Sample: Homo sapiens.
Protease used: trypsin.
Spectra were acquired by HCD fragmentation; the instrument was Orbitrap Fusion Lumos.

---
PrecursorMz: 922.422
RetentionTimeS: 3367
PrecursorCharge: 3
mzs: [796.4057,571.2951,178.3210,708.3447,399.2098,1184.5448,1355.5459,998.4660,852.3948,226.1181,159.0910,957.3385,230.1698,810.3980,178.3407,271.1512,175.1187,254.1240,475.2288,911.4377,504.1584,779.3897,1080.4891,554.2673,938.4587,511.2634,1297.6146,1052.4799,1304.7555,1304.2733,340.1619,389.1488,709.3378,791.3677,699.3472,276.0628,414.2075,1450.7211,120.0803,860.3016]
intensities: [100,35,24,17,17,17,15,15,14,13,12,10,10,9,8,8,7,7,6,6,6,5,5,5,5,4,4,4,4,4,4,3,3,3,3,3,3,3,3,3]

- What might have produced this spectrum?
  NRQPPDSGPMC[+57.0215]DLLWSDPQPQNGR
P(correct): 0.99
Not ruled out: nothing close

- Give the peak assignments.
  y1 175.1187, y5 571.2951, y6 699.3472, y7 796.4057, y8 911.4377, y9 998.4660, y10 1184.5448, b2 271.1512, b3 399.2098, b6 708.3447, b8 852.3948, b9^2+ 475.2288, b10 1080.4891, b12 1355.5459, b14^2+ 791.3677, y5-NH3 554.2673, b2-NH3 254.1240, int QP 226.1181, int C[+57.0215]D 276.0628, int PQN 340.1619, int C[+57.0215]DL 389.1488, int PMC[+57.0215]D 504.1584, Imm-W 159.0910

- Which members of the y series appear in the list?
  y1, y5, y6, y7, y8, y9 and y10.